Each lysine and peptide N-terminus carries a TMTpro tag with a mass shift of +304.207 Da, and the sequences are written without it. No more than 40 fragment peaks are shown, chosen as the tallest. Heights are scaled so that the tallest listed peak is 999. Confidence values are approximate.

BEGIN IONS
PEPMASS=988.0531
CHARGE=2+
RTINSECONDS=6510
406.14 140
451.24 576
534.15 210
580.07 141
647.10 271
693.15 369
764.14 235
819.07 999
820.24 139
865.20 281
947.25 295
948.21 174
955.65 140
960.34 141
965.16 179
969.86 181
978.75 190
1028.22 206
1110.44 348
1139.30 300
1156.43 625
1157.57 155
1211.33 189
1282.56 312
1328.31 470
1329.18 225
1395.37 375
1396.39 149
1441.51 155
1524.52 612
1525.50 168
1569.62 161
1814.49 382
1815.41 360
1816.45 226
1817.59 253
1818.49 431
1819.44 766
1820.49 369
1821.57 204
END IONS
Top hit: TQLGDQYTALEK, probability 99%
Modifications: only the fixed ones
Explained intensity: 70%
Order not fixed by the main ion series: G4-D5
Fragment ions:
451.24	y1+
580.07	y2+
693.15	y3+
764.14	y4+
865.20	y5+
1028.22	y6+
1156.43	y7+
1328.31	y9+
1441.51	y10+
1569.62	y11+
406.14	b1+
534.15	b2+
647.10	b3+
819.07	b5+
947.25	b6+
1110.44	b7+
1211.33	b8+
1282.56	b9+
1395.37	b10+
1524.52	b11+
1139.30	y7-NH3+
978.75	precursor-H2O++
820.24	b5+ M+1
948.21	b6+ M+1
1157.57	y7+ M+1
1329.18	y9+ M+1
1396.39	b10+ M+1
1525.50	b11+ M+1

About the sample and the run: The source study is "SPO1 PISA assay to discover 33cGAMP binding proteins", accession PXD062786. In terms of species, the sample is from Bacillus phage SPO1. The sample: material: phage-infected cell lysate; extract: soluble protein after heat treatment (PISA); multiplexed conditions: buffer control, 3′3′-cGAMP 200 µM, 3′3′-cGG 200 µM; heat gradient 48–58 °C. enzyme=trypsin. How were the spectra acquired? On Orbitrap Eclipse, using CID. Fragments were measured at unit resolution, so match them within 0.5 m/z.